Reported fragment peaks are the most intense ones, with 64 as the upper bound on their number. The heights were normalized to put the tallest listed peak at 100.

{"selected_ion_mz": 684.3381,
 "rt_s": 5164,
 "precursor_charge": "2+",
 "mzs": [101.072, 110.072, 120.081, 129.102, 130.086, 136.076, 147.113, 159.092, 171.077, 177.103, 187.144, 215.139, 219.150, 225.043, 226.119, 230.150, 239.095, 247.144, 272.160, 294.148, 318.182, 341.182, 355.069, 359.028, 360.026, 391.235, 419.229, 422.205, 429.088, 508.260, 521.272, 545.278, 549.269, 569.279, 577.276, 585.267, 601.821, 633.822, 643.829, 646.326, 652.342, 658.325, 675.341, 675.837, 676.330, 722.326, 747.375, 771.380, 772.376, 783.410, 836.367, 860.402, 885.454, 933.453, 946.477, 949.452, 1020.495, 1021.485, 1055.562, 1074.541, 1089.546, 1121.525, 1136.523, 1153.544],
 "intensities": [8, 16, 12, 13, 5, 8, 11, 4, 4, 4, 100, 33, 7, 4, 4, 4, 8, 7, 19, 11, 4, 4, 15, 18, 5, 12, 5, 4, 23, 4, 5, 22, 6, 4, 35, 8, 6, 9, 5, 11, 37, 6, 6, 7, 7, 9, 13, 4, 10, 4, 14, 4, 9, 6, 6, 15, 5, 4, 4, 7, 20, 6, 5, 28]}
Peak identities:
147.113: y1 +K
294.148: y2 +M[Oxidation]
422.205: y3 +Q
585.267: y4 +Y
722.326: y5 +H
836.367: y6 +N
949.452: y7 +L
1153.544: y9 +GF
577.276: y9^2+
633.822: y10^2+ +L
215.139: b2 +TL
272.160: b3 +G
419.229: b4 +F
783.410: b7 +LNH
946.477: b8 +Y
1074.541: b9 +Q
129.102: y1-18
130.086: y1-17
230.150: y2-64
521.272: y4-64
658.325: y5-64
772.376: y6-64
885.454: y7-64
1089.546: y9-64
1136.523: y9-17
545.278: y9-64^2+
601.821: y10-64^2+
187.144: a2
391.235: a4
652.342: parent-64^2+
675.341: parent-18^2+
318.182: int LGF
101.072: Imm-Q
110.072: Imm-H
120.081: Imm-F
136.076: Imm-Y
675.837: parent-18^2+ M+1
Suggested sequence: TLGFLNHYQM[Oxidation]K
Estimated confidence: 90%
Monoisotopic mass: 1366.6704 Da
Explained intensity: 73%
Cleavages seen: 10 of 10
Source protein: Heterogeneous nuclear ribonucleoprotein L (HNRNPL, P14866)
Protein's organism: Homo sapiens

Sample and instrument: The sample originates from Homo sapiens. Experimental condition: strain: U2OS; extract: His10-SUMO-2 conjugate purification (denaturing). These are HCD spectra.